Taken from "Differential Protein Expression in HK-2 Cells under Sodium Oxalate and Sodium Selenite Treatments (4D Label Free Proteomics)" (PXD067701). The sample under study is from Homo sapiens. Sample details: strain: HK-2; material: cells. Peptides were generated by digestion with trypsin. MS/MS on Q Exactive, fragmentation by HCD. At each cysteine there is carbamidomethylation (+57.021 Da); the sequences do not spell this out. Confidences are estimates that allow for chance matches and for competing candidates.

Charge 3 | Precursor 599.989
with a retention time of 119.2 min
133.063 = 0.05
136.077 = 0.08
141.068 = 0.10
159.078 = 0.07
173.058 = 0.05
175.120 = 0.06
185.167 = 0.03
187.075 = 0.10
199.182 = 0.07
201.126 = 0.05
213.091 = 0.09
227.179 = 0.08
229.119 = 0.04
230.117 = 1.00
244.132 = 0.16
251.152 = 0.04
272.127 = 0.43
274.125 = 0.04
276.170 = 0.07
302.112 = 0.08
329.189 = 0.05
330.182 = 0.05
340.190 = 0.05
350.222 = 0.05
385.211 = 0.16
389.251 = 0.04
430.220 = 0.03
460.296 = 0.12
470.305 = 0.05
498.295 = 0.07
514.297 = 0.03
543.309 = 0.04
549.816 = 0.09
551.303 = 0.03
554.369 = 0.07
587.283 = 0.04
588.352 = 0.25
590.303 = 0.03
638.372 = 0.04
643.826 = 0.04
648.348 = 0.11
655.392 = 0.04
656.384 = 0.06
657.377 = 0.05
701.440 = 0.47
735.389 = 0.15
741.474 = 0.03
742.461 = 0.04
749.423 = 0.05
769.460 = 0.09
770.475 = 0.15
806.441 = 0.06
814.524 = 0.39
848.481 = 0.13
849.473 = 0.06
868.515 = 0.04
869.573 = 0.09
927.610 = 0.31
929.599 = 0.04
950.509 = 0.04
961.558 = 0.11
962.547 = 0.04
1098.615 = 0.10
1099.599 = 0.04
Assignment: ADDWLVHLISPNVYR [90%]
Formula: C83H124N22O23 | Calculated mass: 1796.9210 Da | Share of listed intensity explained: 16% | Backbone bonds with an ion: 8 of 14 | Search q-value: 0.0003 | From protein: Prostaglandin E synthase 2 (PTGES2, Q9H7Z7) | Residues: 238-252 | Protein's organism: Homo sapiens | Measured neutral mass: 1796.945 Da | Specificity: one end was not made by the enzyme
Peak annotations:
133.063 = 0.05 = none
136.077 = 0.08 = imm(Y)
141.068 = 0.10 = none
159.078 = 0.07 = a2
173.058 = 0.05 = none
175.120 = 0.06 = y1
185.167 = 0.03 = none
187.075 = 0.10 = b2
199.182 = 0.07 = none
201.126 = 0.05 = none
213.091 = 0.09 = none
227.179 = 0.08 = none
229.119 = 0.04 = none
230.117 = 1.00 = none
244.132 = 0.16 = none
251.152 = 0.04 = none
272.127 = 0.43 = none
274.125 = 0.04 = none
276.170 = 0.07 = none
302.112 = 0.08 = none
329.189 = 0.05 = none
330.182 = 0.05 = none
340.190 = 0.05 = none
350.222 = 0.05 = none
385.211 = 0.16 = none
389.251 = 0.04 = none
430.220 = 0.03 = none
460.296 = 0.12 = none
470.305 = 0.05 = none
498.295 = 0.07 = none
514.297 = 0.03 = none
543.309 = 0.04 = none
549.816 = 0.09 = y9 2+
551.303 = 0.03 = y4
554.369 = 0.07 = none
587.283 = 0.04 = none
588.352 = 0.25 = none
590.303 = 0.03 = none
638.372 = 0.04 = none
643.826 = 0.04 = none
648.348 = 0.11 = y5
655.392 = 0.04 = none
656.384 = 0.06 = none
657.377 = 0.05 = none
701.440 = 0.47 = none
735.389 = 0.15 = y6
741.474 = 0.03 = none
742.461 = 0.04 = none
749.423 = 0.05 = none
769.460 = 0.09 = none
770.475 = 0.15 = none
806.441 = 0.06 = y13 2+
814.524 = 0.39 = none
848.481 = 0.13 = y7
849.473 = 0.06 = none
868.515 = 0.04 = none
869.573 = 0.09 = none
927.610 = 0.31 = none
929.599 = 0.04 = none
950.509 = 0.04 = none
961.558 = 0.11 = y8
962.547 = 0.04 = none
1098.615 = 0.10 = y9
1099.599 = 0.04 = none